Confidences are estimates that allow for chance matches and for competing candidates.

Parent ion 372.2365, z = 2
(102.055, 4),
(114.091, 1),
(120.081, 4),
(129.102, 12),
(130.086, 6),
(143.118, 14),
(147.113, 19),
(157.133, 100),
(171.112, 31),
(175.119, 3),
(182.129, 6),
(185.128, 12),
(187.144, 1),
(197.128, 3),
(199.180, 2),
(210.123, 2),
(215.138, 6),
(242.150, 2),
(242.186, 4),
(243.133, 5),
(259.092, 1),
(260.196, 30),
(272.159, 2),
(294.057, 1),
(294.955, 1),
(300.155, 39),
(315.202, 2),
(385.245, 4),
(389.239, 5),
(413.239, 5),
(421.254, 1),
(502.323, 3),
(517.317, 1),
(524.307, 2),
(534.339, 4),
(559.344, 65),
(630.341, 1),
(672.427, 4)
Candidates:
#1 AIGLEIK	0.99
Intensity explained: 90%
Backbone bonds with an ion: 6 of 6
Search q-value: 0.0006
From protein: DNA (cytosine-5)-methyltransferase 1 (DNMT1, P26358)
Organism: Homo sapiens
Residues whose order the peaks leave open: none
Annotated peaks: 147.113 is y1; 260.196 is y2; 389.239 is y3; 502.323 is y4; 559.344 is y5; 672.427 is y6; 185.128 is b2; 242.150 is b3; 129.102 is y1-H2O; 130.086 is y1-NH3; 242.186 is y2-H2O; 157.133 is a2; 143.118 is int. IG-CO; 171.112 is int. IG; 215.138 is int. LE-CO; 243.133 is int. LE; 300.155 is int. GLE; 413.239 is int. IGLE; 102.055 is E immonium

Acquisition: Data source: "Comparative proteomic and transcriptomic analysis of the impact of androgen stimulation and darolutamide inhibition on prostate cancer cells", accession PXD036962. Species sampled: Homo sapiens. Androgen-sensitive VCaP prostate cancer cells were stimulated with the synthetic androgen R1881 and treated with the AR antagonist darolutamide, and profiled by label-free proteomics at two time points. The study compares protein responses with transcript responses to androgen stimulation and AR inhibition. Sample details: strain: VCaP; material: prostate cancer cell line. Protein digestion was performed with trypsin. The instrument was Q Exactive Plus, and the fragmentation method was HCD.